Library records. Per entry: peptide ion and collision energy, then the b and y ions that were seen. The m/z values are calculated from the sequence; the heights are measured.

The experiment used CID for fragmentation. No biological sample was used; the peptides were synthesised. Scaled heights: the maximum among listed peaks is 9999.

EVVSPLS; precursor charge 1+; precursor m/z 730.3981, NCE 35
```
219.134 = 100 [y2]
229.118 = 300 [b2]
316.187 = 9999 [y3]
403.219 = 5000 [y4]
415.219 = 1700 [b4]
502.287 = 2500 [y5]
512.271 = 700 [b5]
601.356 = 100 [y6]
625.356 = 5400 [b6]
```

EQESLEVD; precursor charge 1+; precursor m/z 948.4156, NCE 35
```
387.151 = 300 [b3]
562.272 = 200 [y5]
587.267 = 1100 [b5]
691.314 = 400 [y6]
716.310 = 3798 [b6]
815.378 = 9999 [b7]
```

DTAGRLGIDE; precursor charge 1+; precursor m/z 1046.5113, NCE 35
```
501.242 = 400 [b5]
614.326 = 100 [b6]
671.347 = 200 [b7]
759.400 = 200 [y7]
784.431 = 2099 [b8]
830.437 = 300 [y8]
899.458 = 9999 [b9]
931.484 = 8700 [y9]
```

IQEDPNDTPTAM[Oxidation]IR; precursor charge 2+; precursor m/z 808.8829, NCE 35
```
242.150 = 800 [b2]
288.203 = 200 [y2]
371.193 = 1000 [b3]
435.238 = 800 [y3]
486.219 = 3100 [b4]
506.276 = 500 [y4]
566.277 = 1400 [y10^2+]
607.323 = 300 [y5]
623.790 = 400 [y11^2+]
688.312 = 1000 [y12^2+]
697.315 = 600 [b6]
704.376 = 9398 [y6]
752.341 = 900 [y13^2+]
913.390 = 5097 [b8]
920.451 = 700 [y8]
1034.494 = 400 [y9]
1111.490 = 200 [b10]
1131.546 = 9999 [y10]
1182.527 = 900 [b11]
1246.573 = 3200 [y11]
1329.563 = 400 [b12]
1375.616 = 3601 [y12]
1442.647 = 500 [b13]
```

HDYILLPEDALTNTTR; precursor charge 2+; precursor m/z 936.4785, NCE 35
```
416.156 = 500 [b3]
529.241 = 1200 [b4]
592.305 = 200 [y5]
615.820 = 100 [y11^2+]
642.325 = 2199 [b5]
705.389 = 100 [y6]
728.904 = 300 [y13^2+]
755.409 = 6601 [b6]
776.426 = 700 [y7]
891.453 = 300 [y8]
981.504 = 100 [b8]
1020.496 = 100 [y9]
1096.531 = 400 [b9]
1117.548 = 9999 [y10]
1230.632 = 2700 [y11]
1280.652 = 200 [b11]
1343.717 = 2099 [y12]
1456.801 = 600 [y13]
1619.864 = 700 [y14]
```

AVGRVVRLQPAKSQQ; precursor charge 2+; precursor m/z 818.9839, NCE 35
```
362.167 = 260 [y3]
384.235 = 1039 [b4]
426.282 = 130 [b8^2+]
483.304 = 260 [b5]
490.262 = 1169 [y4]
538.838 = 130 [b10^2+]
561.299 = 260 [y5]
574.357 = 260 [b11^2+]
582.372 = 909 [b6]
638.404 = 2856 [b12^2+]
658.352 = 4675 [y6]
681.920 = 909 [b13^2+]
705.420 = 390 [y12^2+]
733.931 = 1169 [y13^2+]
738.473 = 1169 [b7]
745.949 = 9999 [b14^2+]
783.465 = 519 [y14^2+]
786.410 = 519 [y7]
851.557 = 519 [b8]
899.495 = 779 [y8]
979.616 = 1559 [b9]
1055.596 = 649 [y9]
1147.706 = 649 [b11]
1154.664 = 909 [y10]
1253.732 = 1299 [y11]
```